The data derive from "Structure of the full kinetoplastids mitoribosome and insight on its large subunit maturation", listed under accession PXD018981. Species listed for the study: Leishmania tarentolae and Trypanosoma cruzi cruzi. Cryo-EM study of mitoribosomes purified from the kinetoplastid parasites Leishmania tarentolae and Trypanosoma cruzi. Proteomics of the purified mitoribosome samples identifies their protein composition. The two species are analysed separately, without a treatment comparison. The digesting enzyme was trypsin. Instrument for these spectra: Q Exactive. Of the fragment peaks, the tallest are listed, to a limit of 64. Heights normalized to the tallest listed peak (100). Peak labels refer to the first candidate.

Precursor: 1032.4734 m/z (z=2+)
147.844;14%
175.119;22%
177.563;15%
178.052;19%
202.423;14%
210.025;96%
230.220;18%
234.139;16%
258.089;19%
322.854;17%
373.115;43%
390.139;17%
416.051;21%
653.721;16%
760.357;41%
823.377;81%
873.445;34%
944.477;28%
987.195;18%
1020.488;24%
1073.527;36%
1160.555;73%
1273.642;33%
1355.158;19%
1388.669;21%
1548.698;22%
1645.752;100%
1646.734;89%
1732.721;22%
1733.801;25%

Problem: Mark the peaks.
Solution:
- 175.119: y_1
- 760.357: y_6
- 873.445: y_7
- 944.477: y_8
- 1073.527: y_9
- 1160.555: y_10
- 1273.642: y_11
- 1388.669: y_12
- 1548.698: y_13
- 1645.752: y_14
- 823.377: y_14^2
- 258.089: int(PC[+57.0215])
- 373.115: int(PC[+57.0215]D)

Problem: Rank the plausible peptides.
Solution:
  MSLSPC[+57.0215]DLSEALEQAQER, high

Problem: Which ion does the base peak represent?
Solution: The peak at m/z 1645.752 belongs to y_14, i.e. the last 14 residues (PCDLSEALEQAQER), charge 1+.

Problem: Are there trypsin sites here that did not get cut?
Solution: The peptide contains none.